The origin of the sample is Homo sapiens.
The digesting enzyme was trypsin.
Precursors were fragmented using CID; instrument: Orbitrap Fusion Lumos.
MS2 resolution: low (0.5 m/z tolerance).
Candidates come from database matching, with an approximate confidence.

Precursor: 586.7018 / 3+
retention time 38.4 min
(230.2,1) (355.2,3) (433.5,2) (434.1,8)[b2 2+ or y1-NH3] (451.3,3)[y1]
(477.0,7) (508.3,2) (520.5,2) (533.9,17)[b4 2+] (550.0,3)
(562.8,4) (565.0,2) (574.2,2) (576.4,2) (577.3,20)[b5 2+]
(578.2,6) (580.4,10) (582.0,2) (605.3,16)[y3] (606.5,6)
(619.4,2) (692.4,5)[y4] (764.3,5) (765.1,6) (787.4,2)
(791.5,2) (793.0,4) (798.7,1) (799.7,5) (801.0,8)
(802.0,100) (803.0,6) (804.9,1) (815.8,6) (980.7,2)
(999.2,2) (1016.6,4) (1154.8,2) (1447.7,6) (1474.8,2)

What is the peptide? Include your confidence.
  [TMTpro]-K[TMTpro]ESLSPGK[TMTpro] (near certain, 99%)

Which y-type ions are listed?
y1, y3 and y4.

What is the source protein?
Nexilin (NEXN, Q0ZGT2), residues 239 to 246.